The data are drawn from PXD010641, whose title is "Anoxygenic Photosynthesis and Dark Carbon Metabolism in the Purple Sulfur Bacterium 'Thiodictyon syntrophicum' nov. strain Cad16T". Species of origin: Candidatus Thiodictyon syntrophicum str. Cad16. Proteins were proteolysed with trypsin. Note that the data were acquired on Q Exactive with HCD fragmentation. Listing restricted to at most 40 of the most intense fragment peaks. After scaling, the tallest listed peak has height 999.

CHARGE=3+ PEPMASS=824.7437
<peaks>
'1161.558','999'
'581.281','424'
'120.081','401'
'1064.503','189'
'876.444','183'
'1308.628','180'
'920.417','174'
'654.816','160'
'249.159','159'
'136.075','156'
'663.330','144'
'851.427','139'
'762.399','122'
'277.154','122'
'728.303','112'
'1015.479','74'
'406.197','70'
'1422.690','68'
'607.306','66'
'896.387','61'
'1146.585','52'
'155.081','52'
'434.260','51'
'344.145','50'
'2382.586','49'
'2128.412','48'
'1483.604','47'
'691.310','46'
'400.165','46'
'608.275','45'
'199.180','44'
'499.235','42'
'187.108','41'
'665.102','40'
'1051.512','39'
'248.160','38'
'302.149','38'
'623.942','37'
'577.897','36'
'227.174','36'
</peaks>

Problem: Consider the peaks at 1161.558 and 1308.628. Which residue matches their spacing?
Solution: It works out to 147.070, which fits phenylalanine (F) (residue mass 147.068).

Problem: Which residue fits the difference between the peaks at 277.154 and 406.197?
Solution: A gap of 129.043 fits glutamate (E), residue mass 129.043.

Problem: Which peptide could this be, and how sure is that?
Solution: LYEMATAGTLLFPGMNVNDSVTK
ID confidence: very high, 99%
Other contenders: none

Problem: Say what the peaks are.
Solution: 120.081 [Imm-F], 136.075 [Imm-Y], 155.081 [int(PG)], 187.108 [int(SV)], 199.180 [int(LL-28)], 227.174 [int(LL)], 248.160 [y2], 249.159 [a2], 277.154 [b2], 302.149 [int(FPG)], 400.165 [int(PGMN)], 406.197 [b3], 434.260 [y4], 499.235 [int(PGMNV)], 581.281 [y11^2], 608.275 [b5], 654.816 [y12^2], 663.330 [y6], 691.310 [b6-18], 762.399 [y7], 876.444 [y8], 920.417 [b9-18], 1051.512 [b10], 1064.503 [y10], 1146.585 [b11-18], 1161.558 [y11], 1308.628 [y12]

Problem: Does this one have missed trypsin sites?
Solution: It has none.

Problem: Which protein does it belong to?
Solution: Adenosylhomocysteinase (ahcY, A0A2K8U432), residues 202 to 224.